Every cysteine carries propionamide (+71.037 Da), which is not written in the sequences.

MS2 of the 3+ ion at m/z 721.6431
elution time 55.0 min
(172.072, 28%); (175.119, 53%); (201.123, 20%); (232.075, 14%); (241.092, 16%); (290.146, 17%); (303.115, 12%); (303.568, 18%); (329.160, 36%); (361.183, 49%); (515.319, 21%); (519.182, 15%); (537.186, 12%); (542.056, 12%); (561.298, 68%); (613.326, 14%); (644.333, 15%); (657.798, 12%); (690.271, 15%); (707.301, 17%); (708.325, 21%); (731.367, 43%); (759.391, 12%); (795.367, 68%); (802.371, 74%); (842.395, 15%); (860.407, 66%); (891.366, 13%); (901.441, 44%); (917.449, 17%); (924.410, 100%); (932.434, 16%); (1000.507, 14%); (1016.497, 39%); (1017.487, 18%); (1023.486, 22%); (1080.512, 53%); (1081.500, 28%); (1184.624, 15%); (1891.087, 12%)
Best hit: NGSYDIGMACGVESM[Oxidation]SLADR (near certain)
Modified residues: oxidation on M15
Molecular formula: C86H139N25O34S3
Calculated mass: 2161.9078 Da
Precursor error: -0.2 ppm
Explained intensity: 60%
Backbone bonds with an ion: 9 of 19
Species: Bos taurus
Neutral mass: 2161.907 Da
Order taken from the database: N1-G2, S3-G7, M8-G11, S14-M15, S16-L17
What each peak is: 172.07 [b2], 175.12 [y1], 201.12 [int(SL)], 232.08 [int(CG)], 241.09 [b3-H2O], 290.15 [y2], 303.12 [int(ACG)], 361.18 [y3], 519.18 [b5-H2O], 561.30 [y5], 644.33 [y6-CH4SO], 690.27 [b7-NH3], 707.30 [b7], 731.37 [y7-CH4SO], 795.37 [y7], 860.41 [y8-CH4SO], 891.37 [b9-H2O], 924.41 [y8], 1016.50 [y10-CH4SO], 1023.49 [y9]

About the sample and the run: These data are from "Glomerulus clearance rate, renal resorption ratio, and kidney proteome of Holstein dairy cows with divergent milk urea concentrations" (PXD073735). Sample from Bos taurus. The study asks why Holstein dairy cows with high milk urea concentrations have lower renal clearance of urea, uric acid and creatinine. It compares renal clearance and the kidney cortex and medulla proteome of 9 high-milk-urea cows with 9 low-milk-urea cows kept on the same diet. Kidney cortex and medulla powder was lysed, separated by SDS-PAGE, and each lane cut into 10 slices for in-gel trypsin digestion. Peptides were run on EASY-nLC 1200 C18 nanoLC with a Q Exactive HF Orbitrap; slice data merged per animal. Experimental condition: strain: German Holstein; material: kidney cortex and medulla; medium: total mixed ration, 15% crude protein. The proteins had been digested by trypsin. Spectra from Q Exactive HF.